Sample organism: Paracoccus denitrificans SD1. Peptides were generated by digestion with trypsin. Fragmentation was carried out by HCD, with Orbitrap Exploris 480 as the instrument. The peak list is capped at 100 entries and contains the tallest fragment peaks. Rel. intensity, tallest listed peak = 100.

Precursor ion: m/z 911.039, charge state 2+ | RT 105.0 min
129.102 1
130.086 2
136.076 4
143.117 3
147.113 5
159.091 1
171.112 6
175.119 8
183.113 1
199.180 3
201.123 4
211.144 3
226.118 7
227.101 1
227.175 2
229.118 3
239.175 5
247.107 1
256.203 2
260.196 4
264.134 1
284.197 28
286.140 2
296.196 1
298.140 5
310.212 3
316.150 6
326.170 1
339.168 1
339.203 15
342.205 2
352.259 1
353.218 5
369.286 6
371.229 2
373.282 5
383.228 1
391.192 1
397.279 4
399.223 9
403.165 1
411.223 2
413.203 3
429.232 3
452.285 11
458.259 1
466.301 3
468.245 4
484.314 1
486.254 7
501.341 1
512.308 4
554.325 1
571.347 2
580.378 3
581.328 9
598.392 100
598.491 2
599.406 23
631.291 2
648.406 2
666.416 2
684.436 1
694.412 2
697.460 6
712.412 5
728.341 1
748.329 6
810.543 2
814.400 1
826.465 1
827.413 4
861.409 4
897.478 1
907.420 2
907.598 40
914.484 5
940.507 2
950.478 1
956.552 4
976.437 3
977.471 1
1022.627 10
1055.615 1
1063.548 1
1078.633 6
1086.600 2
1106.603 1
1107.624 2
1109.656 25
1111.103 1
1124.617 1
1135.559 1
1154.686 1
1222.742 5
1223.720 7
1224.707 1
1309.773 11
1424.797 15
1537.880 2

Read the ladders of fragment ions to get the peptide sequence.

The 2+ precursor ion, m/z 911.039, has neutral mass 1820.063 Da.

We read the y series from the C-terminus, starting from water plus a proton (19.018):
y1 147.113: +128.095 = K
y2 260.196: +113.083 = L/I
y3 373.282: +113.086 = L/I
y4 501.341: +128.059 = Q
y5 598.392: +97.051 = P
y6 697.460: +99.068 = V
y7 810.543: +113.083 = L/I
y8 907.598: +97.055 = P
y9 1022.627: +115.029 = D
y10 1109.656: +87.029 = S
y11 1222.742: +113.086 = L/I
y12 1309.773: +87.031 = S
y13 1424.797: +115.024 = D
y14 1537.880: +113.083 = L/I
From the final y ion to the whole peptide (MH+): 283.19 = a gap (residues unknown)

The b series goes from the N-terminus, and its starting value is a proton (1.007):
b2 171.112: +170.105 = perhaps A + V, or G + L/I (order unknown)
b3 284.197: +113.085 = L/I
b4 397.279: +113.082 = L/I
b5 512.308: +115.029 = D
b ion 914.484: +402.176 = a gap (residues unknown)
b ion 1124.617: +210.133 = perhaps L/I + P (order unknown)

Reading, N- to C-terminus: (170.105 Da)LLDSLSDPLVPQLLK (unresolved stretches are given as masses). Any L could be I.

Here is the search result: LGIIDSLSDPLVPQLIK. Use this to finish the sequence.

The gap of 170.105 is LG, calculated 170.106.
Peptide mass: 1820.066 Da (calculated).

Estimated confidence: confident, 99%
Ions assigned:
y5: 598.39
y8: 907.60
b3: 284.20
y10: 1109.66
y13: 1424.80
PQL internal: 339.20
PQLI internal: 452.29
y12: 1309.77
y9: 1022.63
GIID internal: 399.22
b6-H2O: 581.33
PQ internal: 226.12
a4: 369.29
IDS internal: 316.15
b2: 171.11
y6: 697.46
y3: 373.28
IDS-H2O internal: 298.14
y11: 1222.74
y1: 147.11
b9: 914.48
y2: 260.20
SL internal: 201.12
b4: 397.28
b5: 512.31
LSDP internal: 413.20
ID internal: 229.12
PL internal: 211.14
II-CO internal: 199.18
a2: 143.12
PLV internal: 310.21
IIDS internal: 429.23
y1-NH3: 130.09
IID internal: 342.21
a3: 256.20
b7-H2O: 694.41
y14: 1537.88
y7: 810.54
PLVPQL internal: 648.41
II internal: 227.18
y4-NH3: 484.31
b11-H2O: 1106.60
y1-H2O: 129.10
y4: 501.34
SL-H2O internal: 183.11
DPL internal: 326.17
b11: 1124.62